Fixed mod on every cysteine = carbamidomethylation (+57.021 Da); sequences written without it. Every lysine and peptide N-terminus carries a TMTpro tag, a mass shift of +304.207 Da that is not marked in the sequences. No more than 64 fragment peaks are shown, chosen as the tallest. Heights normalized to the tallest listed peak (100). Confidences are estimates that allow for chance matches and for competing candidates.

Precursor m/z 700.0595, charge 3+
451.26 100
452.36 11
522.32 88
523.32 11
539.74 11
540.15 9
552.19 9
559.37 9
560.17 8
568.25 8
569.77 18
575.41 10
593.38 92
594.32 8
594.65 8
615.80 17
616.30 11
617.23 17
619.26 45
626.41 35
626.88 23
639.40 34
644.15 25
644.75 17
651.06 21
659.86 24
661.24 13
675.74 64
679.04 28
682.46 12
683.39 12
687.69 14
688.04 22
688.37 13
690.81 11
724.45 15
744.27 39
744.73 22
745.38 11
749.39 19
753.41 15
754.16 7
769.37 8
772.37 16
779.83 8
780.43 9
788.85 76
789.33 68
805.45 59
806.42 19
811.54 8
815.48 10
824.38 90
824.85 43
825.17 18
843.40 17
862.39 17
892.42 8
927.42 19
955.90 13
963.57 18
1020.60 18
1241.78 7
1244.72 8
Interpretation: CNLISAGPLGSMAAK (likely, 80%) or CNLISAGPIGSMAAK (long shot, 20%)
These differ only by I and L, which have the same mass.
Neutral mass: 2097.157 Da
Interpreted peaks, taking the likeliest candidate:
451.26	y1
452.36	y1 M+1
522.32	y2
523.32	y2 M+1
539.74	y8^2
559.37	b8^2 or y9-H2O^2
568.25	y9^2
575.41	y3-H2O
593.38	y3
594.32	y3 M+1
615.80	b9^2
679.04	b11-H2O^2
688.04	b11^2
724.45	y4
753.41	b12^2
779.83	b13-H2O^2
788.85	b13^2
805.45	b4
806.42	b4 M+1
811.54	y5
815.48	b14-H2O^2
824.38	b14^2
892.42	b5
963.57	b6
1020.60	b7

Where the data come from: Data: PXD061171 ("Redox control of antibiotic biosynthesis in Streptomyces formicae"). The sample was obtained from Streptomyces formicae. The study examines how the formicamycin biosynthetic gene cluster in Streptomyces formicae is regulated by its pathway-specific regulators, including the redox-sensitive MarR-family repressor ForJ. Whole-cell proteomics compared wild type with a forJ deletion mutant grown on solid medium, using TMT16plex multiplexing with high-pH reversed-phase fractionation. The sample: material: whole-cell biomass; medium: SFM agar; time: 5 days growth. Proteolytic enzyme: trypsin. Instrument: Orbitrap Eclipse (fragmentation by CID). The fragment scans are low resolution (about ±0.5 m/z).